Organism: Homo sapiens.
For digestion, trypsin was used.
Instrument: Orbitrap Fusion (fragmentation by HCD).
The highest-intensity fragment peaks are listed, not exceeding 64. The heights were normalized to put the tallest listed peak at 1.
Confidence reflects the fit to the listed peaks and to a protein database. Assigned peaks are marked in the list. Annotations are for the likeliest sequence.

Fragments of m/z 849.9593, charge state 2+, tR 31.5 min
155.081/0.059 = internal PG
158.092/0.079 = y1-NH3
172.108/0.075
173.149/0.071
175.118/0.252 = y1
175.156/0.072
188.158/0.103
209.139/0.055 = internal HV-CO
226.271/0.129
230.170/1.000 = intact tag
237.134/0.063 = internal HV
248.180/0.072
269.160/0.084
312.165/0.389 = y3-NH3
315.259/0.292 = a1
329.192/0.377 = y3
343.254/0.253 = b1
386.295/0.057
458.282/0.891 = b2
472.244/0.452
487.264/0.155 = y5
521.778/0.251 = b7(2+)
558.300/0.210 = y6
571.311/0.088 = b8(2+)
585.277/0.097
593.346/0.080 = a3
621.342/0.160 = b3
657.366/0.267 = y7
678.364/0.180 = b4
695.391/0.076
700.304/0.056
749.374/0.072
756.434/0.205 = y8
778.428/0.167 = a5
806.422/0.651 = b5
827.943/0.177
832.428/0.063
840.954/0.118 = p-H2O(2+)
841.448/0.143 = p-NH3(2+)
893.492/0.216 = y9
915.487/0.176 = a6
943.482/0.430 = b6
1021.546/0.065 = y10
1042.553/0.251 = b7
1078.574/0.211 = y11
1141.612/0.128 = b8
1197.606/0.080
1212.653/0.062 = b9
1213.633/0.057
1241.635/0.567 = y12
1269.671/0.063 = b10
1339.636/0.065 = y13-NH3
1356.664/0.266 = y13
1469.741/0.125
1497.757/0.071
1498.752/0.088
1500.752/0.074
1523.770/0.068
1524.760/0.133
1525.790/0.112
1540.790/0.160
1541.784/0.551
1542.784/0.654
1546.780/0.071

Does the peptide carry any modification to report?
Yes. Modification(s): a TMT 6/10/11-plex tag on the N-terminus.

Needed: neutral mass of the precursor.
It comes to 1697.904 Da, via (m/z − 1.00728) × 2.

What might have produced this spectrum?
- (tmt)-LDYGQHVVAGTPGR [99%]

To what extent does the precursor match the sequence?
Calculation gives m/z 849.9599, hence an error of -0.7 ppm.

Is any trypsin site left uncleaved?
Missed sites: 0.

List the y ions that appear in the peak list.
y1, y3, y5, y6, y7, y8, y9, y10, y11, y12 and y13.

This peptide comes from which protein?
Eukaryotic initiation factor 4A-III (EIF4A3, P38919), residues 153 to 166.